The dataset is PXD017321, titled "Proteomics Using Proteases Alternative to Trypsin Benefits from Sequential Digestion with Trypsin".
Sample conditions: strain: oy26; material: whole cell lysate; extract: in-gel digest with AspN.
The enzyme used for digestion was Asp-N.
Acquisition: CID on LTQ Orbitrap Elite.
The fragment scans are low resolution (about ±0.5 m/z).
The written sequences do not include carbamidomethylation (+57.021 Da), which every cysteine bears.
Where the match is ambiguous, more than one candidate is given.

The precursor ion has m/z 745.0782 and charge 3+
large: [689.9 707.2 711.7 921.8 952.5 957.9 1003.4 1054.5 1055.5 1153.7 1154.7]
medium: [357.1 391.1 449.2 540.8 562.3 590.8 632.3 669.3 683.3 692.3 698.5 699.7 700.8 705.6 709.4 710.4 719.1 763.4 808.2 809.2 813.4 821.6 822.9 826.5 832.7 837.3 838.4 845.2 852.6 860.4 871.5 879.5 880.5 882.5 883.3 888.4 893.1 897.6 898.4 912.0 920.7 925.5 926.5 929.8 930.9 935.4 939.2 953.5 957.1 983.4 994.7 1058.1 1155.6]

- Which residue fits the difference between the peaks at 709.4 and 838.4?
  For a gap of 129.0, the match is glutamate (E), with residue mass 129.0.

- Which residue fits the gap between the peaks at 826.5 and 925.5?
  A gap of 99.0 fits valine (V), residue mass 99.1.

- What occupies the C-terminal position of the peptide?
  Threonine, T.

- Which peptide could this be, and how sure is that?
  DLQIIRSVEVKNEFLKSNT
Probability: 0.99
Close rivals: none

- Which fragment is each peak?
  357.1 (b_3) | 449.2 (y_4) | 540.8 (y_9 2+) | 562.3 (y_5) | 590.8 (y_10 2+) | 669.3 (y_17 3+) | 698.5 (b_12 2+) | 705.6 (b_18 3+) | 709.4 (y_6) | 710.4 (y_6 isotope) | 826.5 (b_7) | 838.4 (y_7) | 882.5 (y_15 2+) | 893.1 (b_15 2+) | 925.5 (b_8) | 935.4 (y_8-NH3) | 939.2 (y_16 2+) | 952.5 (y_8) | 953.5 (y_8 isotope) | 957.1 (b_16 2+) | 1003.4 (y_17 2+) | 1054.5 (b_9) | 1055.5 (b_9 isotope) | 1153.7 (b_10) | 1154.7 (b_10 isotope)